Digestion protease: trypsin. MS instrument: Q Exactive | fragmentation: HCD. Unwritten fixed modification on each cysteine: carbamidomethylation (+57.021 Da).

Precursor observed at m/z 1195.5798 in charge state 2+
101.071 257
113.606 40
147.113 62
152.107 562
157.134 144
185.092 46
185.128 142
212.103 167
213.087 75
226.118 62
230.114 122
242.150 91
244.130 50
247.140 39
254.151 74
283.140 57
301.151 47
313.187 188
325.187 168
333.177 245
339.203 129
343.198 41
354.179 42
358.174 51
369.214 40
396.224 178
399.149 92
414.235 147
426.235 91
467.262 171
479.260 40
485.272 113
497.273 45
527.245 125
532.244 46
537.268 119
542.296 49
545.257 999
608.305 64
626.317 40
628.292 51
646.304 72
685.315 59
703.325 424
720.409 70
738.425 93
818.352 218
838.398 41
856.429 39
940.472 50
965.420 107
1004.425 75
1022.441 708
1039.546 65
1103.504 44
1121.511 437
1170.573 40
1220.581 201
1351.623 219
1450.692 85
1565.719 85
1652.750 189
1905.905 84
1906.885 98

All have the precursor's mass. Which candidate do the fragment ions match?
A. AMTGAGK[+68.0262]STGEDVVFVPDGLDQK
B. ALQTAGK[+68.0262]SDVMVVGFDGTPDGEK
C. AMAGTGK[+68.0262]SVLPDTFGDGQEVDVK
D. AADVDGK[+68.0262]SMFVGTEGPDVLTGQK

B; ALQTAGK[+68.0262]SDVMVVGFDGTPDGEK. Counting the matched b and y ions gives 1 for A, 23 for B, 1 for C and 1 for D.

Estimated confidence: 99%
Fragment annotation:
101.071	imm Q
147.113	y1
157.134	a2
185.092	PD-28 internal
185.128	b2
212.103	QT-18 internal
213.087	PD internal
230.114	QT internal
242.150	LQ internal
254.151	GK[+68.0262] internal
283.140	QTA-18 internal
301.151	QTA internal
313.187	b3
325.187	AGK[+68.0262] internal
333.177	y3
343.198	LQT internal
358.174	QTAG internal
396.224	b4-18
399.149	PDGE internal
414.235	b4
426.235	TAGK[+68.0262] internal
467.262	b5-18
485.272	b5
527.245	y5-18
542.296	b6
545.257	y5
626.317	b12-18^2+
628.292	y6-18
646.304	y6
685.315	y7-18
703.325	y7
720.409	b7-18
818.352	y8
940.472	b9
965.420	y9
1004.425	y10-18
1022.441	y10
1039.546	b10
1121.511	y11
1170.573	b11
1220.581	y12
1351.623	y13
1450.692	y14
1565.719	y15
1652.750	y16
1905.905	y18